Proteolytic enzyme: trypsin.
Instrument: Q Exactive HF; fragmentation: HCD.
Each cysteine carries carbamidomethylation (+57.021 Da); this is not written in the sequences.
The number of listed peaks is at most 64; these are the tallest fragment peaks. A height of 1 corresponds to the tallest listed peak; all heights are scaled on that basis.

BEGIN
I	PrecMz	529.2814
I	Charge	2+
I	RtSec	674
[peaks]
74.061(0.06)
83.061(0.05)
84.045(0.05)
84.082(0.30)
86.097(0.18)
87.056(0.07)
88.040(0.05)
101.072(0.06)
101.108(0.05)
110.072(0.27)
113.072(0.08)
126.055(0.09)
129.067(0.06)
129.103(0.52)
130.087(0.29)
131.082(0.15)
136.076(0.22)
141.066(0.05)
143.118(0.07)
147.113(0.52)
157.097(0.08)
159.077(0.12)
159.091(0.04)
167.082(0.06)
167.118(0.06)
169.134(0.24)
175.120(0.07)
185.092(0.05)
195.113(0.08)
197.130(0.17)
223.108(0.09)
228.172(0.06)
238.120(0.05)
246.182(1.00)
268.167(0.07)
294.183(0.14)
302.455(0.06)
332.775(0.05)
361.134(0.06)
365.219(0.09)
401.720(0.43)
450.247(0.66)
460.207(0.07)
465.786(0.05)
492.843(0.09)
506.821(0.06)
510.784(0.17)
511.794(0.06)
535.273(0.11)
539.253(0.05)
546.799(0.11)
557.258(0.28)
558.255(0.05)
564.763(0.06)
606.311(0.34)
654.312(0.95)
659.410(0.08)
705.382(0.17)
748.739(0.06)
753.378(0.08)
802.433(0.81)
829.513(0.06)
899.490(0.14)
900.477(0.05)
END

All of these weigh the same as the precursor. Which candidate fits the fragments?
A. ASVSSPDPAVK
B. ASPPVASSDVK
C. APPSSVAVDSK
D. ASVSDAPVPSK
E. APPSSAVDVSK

Option B. Matching b and y ions: 5 for A, 10 for B, 2 for C, 5 for D and 2 for E.

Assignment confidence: 0.99
Marked peaks: {"y2+": 246.182, "y8+": 802.433, "y9++": 450.247, "y1-H2O+": 129.103, "y1+": 147.113, "y8++": 401.720, "y6+": 606.311, "immonium K-NH3": 84.082, "y1-NH3+": 130.087, "internal PVASSD": 557.258, "internal PV-CO": 169.134, "y7+": 705.382, "internal PV": 197.130, "a2+": 131.082, "internal PPV": 294.183, "y9+": 899.490, "b2+": 159.077, "y5+": 535.273, "internal PPVA": 365.219, "internal PP": 195.113, "internal SP-CO": 157.097, "internal PVA": 268.167, "internal SP-H2O": 167.082, "internal PP-CO": 167.118, "y2-H2O+": 228.172, "internal ASSD": 361.134, "b2-H2O+": 141.066, "immonium K": 101.108, "internal SP": 185.092, "immonium D": 88.040, "b3-H2O+": 238.120}